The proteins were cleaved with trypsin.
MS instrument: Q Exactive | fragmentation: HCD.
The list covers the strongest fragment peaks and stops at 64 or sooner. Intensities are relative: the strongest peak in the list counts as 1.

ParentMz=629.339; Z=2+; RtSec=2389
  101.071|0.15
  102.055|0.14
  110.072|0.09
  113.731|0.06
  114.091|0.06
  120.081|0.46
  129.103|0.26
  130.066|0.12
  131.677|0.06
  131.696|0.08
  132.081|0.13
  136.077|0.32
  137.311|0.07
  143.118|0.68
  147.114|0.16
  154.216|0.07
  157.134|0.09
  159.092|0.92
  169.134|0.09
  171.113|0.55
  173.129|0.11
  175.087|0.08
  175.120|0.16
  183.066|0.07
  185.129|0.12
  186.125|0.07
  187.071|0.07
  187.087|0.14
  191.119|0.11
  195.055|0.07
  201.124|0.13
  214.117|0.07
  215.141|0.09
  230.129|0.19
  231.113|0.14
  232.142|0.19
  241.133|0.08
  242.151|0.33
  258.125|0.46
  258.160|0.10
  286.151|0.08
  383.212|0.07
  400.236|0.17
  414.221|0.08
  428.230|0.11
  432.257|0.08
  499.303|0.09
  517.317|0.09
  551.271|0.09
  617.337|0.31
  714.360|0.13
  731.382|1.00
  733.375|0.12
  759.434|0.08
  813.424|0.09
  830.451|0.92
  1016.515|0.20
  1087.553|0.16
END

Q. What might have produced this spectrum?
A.
1) GIAWVNGQSIGR [0.95]

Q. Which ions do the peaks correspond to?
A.
immonium Q 101.071
a2+ 143.118
internal IA-CO 157.134
immonium W 159.092
b2+ 171.113
internal SI-CO 173.129
y1+ 175.120
internal IA 185.129
internal VN-CO 186.125
internal SI 201.124
internal VN 214.117
internal AW-CO 230.129
y2+ 232.142
b3+ 242.151
internal AW 258.125
a4+ 400.236
b4+ 428.230
y4+ 432.257
y6+ 617.337
y7-NH3+ 714.360
y7+ 731.382
y8-NH3+ 813.424
y8+ 830.451

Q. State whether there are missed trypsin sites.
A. Zero.

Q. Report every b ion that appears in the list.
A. b2, b3 and b4.

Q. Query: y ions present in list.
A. y1, y2, y4, y6, y7 and y8.

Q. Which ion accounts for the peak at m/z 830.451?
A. m/z 830.451: y8+, the last 8 residues (VNGQSIGR), charge 1+.